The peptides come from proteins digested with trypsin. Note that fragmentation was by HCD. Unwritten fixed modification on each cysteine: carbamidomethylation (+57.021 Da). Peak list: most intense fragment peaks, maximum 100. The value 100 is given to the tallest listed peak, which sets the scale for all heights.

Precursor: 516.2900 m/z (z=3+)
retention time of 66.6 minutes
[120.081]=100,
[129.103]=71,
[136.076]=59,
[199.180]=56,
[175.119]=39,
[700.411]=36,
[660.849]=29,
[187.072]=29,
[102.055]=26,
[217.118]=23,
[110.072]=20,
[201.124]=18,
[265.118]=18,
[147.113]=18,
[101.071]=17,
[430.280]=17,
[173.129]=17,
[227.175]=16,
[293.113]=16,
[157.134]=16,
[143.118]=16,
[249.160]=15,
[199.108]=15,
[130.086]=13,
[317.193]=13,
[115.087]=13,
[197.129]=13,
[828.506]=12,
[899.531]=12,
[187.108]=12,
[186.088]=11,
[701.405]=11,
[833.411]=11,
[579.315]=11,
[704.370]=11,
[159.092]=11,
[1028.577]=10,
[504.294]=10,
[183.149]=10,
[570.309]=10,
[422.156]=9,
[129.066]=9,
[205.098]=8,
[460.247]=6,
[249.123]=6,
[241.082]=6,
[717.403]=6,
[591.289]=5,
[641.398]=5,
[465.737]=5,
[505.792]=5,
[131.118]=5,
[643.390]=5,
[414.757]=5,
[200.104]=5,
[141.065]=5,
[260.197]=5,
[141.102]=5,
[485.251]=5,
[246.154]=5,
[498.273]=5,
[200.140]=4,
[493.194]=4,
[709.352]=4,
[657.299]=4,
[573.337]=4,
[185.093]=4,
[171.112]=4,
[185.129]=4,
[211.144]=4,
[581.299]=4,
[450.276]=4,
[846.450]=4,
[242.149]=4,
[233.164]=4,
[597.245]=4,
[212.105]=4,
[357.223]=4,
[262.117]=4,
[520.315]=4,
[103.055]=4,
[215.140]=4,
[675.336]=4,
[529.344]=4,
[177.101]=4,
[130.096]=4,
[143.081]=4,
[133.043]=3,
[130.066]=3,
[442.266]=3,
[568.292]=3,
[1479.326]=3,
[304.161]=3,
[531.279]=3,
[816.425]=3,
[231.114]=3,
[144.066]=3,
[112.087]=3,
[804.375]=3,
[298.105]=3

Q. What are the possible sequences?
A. LLYEEAKGNVLAAR
Reliability: confident

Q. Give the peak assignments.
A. 102.06 -> imm E, 112.09 -> imm R-NH3, 136.08 -> imm Y, 175.12 -> y(1), 199.18 -> a(2), 227.18 -> b(2), 246.15 -> y(2), 317.19 -> y(3), 414.76 -> y(8)²⁺, 422.16 -> YEE internal, 430.28 -> y(4), 450.28 -> y(9)²⁺, 493.19 -> YEEA internal, 505.79 -> y(10)-H2O²⁺, 529.34 -> y(5), 570.31 -> y(11)-H2O²⁺, 579.32 -> y(11)²⁺, 643.39 -> y(6), 660.85 -> y(12)²⁺, 700.41 -> y(7), 717.40 -> y(13)²⁺, 828.51 -> y(8), 899.53 -> y(9), 1028.58 -> y(10)

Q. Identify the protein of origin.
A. Putative FERM domain-containing protein FRMD8P1 (FRMD8P1, Q9BZ68), residues 147 to 160; number of other genes with the same peptide: 1.